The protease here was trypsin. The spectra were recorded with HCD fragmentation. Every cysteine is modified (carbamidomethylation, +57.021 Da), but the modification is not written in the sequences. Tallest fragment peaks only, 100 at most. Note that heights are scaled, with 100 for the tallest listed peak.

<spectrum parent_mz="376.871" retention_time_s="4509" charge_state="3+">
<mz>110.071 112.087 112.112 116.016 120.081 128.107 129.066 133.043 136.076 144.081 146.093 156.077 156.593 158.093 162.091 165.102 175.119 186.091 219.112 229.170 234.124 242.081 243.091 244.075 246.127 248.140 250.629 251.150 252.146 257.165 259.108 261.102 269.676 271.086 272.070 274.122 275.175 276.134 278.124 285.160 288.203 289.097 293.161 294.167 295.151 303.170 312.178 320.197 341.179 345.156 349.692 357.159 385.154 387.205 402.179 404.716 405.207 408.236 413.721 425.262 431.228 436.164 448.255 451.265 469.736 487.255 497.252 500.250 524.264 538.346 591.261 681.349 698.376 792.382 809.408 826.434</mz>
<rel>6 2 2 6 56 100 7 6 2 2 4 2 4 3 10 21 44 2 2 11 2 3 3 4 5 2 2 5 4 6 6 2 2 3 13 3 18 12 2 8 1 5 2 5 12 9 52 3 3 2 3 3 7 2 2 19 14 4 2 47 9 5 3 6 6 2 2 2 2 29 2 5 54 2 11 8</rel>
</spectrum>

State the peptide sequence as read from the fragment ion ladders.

The precursor sits at m/z 376.871 with charge 3+, so the neutral mass is 1127.591 Da.

y ions in order from the C-terminus, measured from water plus a proton (19.018):
y1 175.119: +156.101 = R
y2 312.178: +137.059 = H
y3 425.262: +113.084 = L/I
y4 538.346: +113.084 = L/I
y5 698.376: +160.030 = C(+57.02)
y6 826.434: +128.058 = Q
Between the last y ion and the whole peptide (MH+): 302.16 = a gap that this step does not resolve

b ladder (N-terminus first), start = proton (1.007):
b? 303.170: +302.163 = a gap that this step does not resolve
b? 431.228: +128.058 = Q
b? 591.261: +160.033 = C(+57.02)

From these steps alone: <gap 302.163>QCLLHR. L = Leu or Ile.

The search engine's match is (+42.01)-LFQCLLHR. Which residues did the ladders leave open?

(+42.01)-LF weighs 302.163, for the gap of 302.163.
The peptide's calculated mass is 1127.591 Da.

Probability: 99%
Assigned peaks: y1+ +R 175.12, y2+ +H 312.18, y2++ 156.59, y3+ +L 425.26, y4+ +L 538.35, y4++ 269.68, y5+ +C 698.38, y5++ 349.69, y6+ +Q 826.43, y6++ 413.72, y7++ +F 487.26, b2+ +(+42.01)-LF 303.17, b3+ +Q 431.23, b4+ +C 591.26, y1-NH3+ 158.09, y2-H2O+ 294.17, y2-NH3+ 295.15, y3-NH3+ 408.24, y5-NH3+ 681.35, y5-NH3++ 341.18, y6-NH3+ 809.41, y6-NH3++ 405.21, b2-H2O+ 285.16, a1+ 128.11, a2+ 275.18, internal CL-CO 246.13, internal FQ-CO 248.14, internal LH 251.15, internal QC-CO 261.10, internal CL 274.12, internal FQ 276.13, internal QC 289.10, internal CLL 387.21, internal QCL 402.18, internal FQC 436.16, internal CLLH 524.26, imm H 110.07, imm R-NH3 112.09, imm F 120.08, imm C(cam) 133.04